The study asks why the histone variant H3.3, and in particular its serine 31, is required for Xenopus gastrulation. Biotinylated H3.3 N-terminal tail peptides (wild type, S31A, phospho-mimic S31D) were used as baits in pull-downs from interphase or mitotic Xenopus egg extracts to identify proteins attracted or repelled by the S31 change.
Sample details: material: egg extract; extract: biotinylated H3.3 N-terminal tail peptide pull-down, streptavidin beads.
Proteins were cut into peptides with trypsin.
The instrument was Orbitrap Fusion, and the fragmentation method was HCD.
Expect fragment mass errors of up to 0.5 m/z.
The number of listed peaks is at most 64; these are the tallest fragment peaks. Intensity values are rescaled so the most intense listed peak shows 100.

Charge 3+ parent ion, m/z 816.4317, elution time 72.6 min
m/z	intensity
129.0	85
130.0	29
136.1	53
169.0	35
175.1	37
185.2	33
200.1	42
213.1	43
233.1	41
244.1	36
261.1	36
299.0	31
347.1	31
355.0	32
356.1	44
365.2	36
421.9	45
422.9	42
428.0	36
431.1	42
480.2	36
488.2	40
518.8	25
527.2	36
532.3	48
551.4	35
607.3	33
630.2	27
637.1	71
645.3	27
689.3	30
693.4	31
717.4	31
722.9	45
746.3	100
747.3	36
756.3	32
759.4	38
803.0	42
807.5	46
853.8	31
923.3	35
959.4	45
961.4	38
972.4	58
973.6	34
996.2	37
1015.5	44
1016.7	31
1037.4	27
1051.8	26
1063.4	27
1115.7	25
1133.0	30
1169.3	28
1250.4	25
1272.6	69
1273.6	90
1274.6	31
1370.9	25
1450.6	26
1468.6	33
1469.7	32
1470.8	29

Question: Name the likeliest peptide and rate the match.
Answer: IFTASSVSSVPVPSENVTITAGQR
Confidence in the match: near certain, 99%
Alternative assignments: none close

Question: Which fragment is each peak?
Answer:
175.1,y_1
233.1,a_2
261.1,b_2
431.1,y_4
480.2,y_9^2
532.3,y_5
607.3,b_6
637.1,y_12^2 or b_13^2
645.3,y_6
689.3,b_7-NH3
746.3,y_7
747.3,y_7 isotope
959.4,y_9
961.4,b_10-H2O
1272.6,y_12 or b_13
1450.6,y_14-H2O
1468.6,y_14
1469.7,y_14 isotope

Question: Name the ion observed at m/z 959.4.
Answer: m/z 959.4 is labelled y_9, which refers to the last 9 residues (NVTITAGQR), charge 1+.